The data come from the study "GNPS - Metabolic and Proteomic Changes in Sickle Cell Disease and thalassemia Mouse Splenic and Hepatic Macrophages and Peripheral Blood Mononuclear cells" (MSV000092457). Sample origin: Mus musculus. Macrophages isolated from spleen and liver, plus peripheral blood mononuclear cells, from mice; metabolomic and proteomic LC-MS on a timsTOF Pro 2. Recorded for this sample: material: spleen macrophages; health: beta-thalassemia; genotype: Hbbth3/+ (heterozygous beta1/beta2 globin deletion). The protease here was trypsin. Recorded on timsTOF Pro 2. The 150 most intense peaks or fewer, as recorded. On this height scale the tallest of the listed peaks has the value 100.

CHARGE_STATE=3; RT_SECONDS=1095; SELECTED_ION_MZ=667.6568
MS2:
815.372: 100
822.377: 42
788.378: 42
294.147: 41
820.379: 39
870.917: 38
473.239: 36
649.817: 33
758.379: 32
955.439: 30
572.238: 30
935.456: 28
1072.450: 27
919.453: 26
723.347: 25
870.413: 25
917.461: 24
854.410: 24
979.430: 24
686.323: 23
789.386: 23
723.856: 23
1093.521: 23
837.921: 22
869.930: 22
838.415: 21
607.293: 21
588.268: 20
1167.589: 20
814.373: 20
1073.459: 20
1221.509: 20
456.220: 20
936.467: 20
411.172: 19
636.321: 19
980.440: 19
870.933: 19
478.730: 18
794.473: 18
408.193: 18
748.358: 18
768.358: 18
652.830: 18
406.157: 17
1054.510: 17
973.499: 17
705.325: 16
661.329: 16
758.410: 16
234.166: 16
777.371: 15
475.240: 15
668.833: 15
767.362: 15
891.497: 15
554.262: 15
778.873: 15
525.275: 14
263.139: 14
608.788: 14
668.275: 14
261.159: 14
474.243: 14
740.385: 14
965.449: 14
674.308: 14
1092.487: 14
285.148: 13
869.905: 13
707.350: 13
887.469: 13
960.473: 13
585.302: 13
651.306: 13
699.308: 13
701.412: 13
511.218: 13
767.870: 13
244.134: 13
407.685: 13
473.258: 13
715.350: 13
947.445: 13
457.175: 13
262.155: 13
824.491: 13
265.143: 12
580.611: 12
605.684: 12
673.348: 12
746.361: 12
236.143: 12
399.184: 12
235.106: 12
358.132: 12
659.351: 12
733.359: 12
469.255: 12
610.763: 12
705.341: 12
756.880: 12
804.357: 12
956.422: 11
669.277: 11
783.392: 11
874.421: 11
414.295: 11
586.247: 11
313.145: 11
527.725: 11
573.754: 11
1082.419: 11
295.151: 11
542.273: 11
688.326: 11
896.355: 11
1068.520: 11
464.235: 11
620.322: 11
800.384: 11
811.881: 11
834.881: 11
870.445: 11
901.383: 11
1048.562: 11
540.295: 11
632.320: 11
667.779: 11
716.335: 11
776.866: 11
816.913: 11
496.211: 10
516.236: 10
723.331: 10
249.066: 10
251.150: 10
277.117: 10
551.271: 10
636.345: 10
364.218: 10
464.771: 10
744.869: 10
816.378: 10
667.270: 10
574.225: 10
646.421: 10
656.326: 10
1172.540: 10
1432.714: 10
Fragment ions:
y2 +M(+15.99)K 294.147
y4 +YD 572.238
y6 +HI 822.377
y7 +I 935.456
y12^2+ 748.358
y13^2+ +G 776.866
y14^2+ +S 820.379
y15^2+ +V 869.930
y16^2+ +V 919.453
b2 +YV 263.139
b9 965.449
b15^2+ 854.410
y2-NH3 277.117
y6-CH4SO 758.379
y6-H2O 804.357
y7-H2O 917.461
y13-CH4SO^2+ 744.869
y13-NH3^2+ 768.358
y14-NH3^2+ 811.881
y15-CH4SO^2+ 837.921
b9-H2O 947.445
b12-H2O^2+ 649.817
b14-NH3^2+ 788.378
y2 isotope 295.151
y13^2+ isotope 777.371
y15-CH4SO^2+ isotope 838.415
y7 isotope 936.467
Peptide candidates:
1. YVVSGSKDETIHIYDM(+15.99)K [0.99]
Modifications: oxidation on M16
Molecular formula: C88H137N21O30S
Monoisotopic mass: 1999.9561 Da
Precursor error: -3.8 ppm
Order not shown by the fragments: S6-E9, H12-I13, Y14-D15, M16-K17